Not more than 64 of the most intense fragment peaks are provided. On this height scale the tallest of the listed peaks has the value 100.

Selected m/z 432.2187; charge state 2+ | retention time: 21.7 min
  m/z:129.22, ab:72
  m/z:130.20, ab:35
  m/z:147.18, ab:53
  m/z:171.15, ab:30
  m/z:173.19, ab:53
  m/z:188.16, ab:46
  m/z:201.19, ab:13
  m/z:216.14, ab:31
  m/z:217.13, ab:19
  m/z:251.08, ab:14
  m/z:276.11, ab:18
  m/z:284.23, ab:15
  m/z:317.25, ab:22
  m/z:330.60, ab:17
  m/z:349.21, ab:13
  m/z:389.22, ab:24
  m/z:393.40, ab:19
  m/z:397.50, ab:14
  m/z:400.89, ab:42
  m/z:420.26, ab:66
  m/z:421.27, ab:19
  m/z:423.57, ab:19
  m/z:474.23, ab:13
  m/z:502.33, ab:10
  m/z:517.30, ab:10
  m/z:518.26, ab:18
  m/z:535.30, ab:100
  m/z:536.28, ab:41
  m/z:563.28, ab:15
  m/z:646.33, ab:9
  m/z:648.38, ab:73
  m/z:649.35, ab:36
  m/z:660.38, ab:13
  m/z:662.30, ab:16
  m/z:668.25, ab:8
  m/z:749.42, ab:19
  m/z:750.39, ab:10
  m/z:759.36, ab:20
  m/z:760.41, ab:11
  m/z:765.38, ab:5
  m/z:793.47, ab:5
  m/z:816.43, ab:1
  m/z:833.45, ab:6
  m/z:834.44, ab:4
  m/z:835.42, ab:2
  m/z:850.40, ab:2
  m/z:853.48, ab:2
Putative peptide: NTLDCGLK
Probability correct: 0.99
Precursor mass error: +1.1 ppm
Bond coverage: 6 of 7
From protein: Tricarboxylate transport protein, mitochondrial (Slc25a1, Q8JZU2)
Position in protein: 258-265
Peaks accounted for:
| m/z | ion |
|---|---|
| 535.30 | y5 |
| 648.38 | y6 |
| 129.22 | y1-H2O |
| 420.26 | y4 |
| 147.18 | y1 |
| 188.16 | a2 |
| 536.28 | y5 13C |
| 649.35 | y6 13C |
| 216.14 | b2 |
| 317.25 | y3 |
| 423.57 | prec-H2O²⁺ |
| 421.27 | y4 13C |
| 749.42 | y7 |
| 518.26 | y5-NH3 |
| 750.39 | y7 13C |
| 517.30 | y5-H2O |

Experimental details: The material is from Mus musculus. Conditions of this sample: strain: TX1072 female embryonic stem cell line or derived clone; material: embryonic stem cell nuclear extract; extract: anti-FLAG immunoprecipitation, on-bead digest. The enzyme used for digestion was trypsin. Spectra were recorded on Orbitrap Fusion using HCD fragmentation. Fragments were measured at unit resolution, so match them within 0.5 m/z.